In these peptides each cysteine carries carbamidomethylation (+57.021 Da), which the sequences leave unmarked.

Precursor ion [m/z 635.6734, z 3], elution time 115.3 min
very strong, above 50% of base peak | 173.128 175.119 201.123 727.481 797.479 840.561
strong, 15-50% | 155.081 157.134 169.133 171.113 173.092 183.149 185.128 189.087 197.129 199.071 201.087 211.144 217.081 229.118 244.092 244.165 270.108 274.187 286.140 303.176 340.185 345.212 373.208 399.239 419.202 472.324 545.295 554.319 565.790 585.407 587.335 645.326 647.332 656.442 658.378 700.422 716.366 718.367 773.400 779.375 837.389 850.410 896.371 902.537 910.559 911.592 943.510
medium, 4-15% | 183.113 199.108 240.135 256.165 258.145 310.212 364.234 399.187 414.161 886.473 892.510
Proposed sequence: SIGYTDQMVLPIEITPK
Confidence: 99%
Elemental formula: C86H141N19O27S
Calculated monoisotopic mass: 1903.9965 Da
Matched intensity: 28%
Cleavages seen: 9 of 16
Protein: Thiol:disulfide interchange protein DsbD N-terminal domain-containing protein (SPO0295, Q5LX85)
Protein positions: 104-120
Organism: Ruegeria pomeroyi
Order not fixed by the main ion series: S1-I2, Y4-M8, E13-I14, P16-K17
Assignments: a2 173.128 | b2-H2O 183.113 | b2 201.123 | b3-H2O 240.135 | y2 244.165 | b3 258.145 | VLP internal 310.212 | PIE internal 340.185 | y3 345.212 | y7²⁺ 399.239 | PIEIT internal 554.319 | y5 587.335 | y6 700.422 | y7 797.479 | b8 896.371 | y8 910.559

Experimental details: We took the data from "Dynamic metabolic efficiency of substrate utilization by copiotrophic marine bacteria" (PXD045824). The study's record names Alteromonas macleodii and Ruegeria pomeroyi DSS-3. Conditions of this sample: strain: DSS-3; material: cells; medium: acetate. The proteins underwent trypsin digestion. Measurements were performed with Orbitrap Fusion as the instrument.